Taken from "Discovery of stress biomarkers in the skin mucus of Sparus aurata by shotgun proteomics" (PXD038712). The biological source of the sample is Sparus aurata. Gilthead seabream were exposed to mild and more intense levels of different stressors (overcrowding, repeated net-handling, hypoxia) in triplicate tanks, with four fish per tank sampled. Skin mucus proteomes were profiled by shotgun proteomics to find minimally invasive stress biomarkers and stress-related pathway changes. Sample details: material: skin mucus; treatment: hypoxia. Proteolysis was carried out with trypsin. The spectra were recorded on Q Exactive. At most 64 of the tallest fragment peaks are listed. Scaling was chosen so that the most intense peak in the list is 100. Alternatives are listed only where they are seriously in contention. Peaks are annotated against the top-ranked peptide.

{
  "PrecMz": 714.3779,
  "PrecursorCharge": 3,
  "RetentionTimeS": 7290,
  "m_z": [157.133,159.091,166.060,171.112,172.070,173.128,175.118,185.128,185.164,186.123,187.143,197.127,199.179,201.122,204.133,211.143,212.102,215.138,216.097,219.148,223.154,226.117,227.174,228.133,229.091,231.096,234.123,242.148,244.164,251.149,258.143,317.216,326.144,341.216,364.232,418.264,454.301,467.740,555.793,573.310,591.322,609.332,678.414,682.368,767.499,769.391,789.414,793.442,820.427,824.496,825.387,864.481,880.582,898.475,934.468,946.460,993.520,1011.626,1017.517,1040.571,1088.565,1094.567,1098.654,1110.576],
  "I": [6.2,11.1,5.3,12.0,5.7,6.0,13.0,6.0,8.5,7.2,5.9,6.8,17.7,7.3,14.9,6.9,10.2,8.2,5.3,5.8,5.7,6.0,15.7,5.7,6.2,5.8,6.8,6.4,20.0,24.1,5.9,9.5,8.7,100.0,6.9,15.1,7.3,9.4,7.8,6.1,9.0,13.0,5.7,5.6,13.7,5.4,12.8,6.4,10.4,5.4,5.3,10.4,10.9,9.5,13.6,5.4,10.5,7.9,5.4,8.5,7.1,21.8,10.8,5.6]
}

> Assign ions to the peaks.
y2 204.133; y3 317.216; y4 418.264; y6 678.414; y7 793.442; y8 864.481; y9 993.520; y10 1094.567; b2 251.149; b3 364.232; b6 609.332; b8 820.427; b9 934.468; b9^2+ 467.740; y2-H2O 186.123; y4-NH3^2+ 201.122; b6-H2O 591.322; a2 223.154; int. LGS 258.143; int. PNN 326.144

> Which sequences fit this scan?
  LHLGSTPNNLTEADFITLGK: 99%

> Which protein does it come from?
vesicle-fusing ATPase (LOC115590864, A0A671UP72), residues 371 to 390.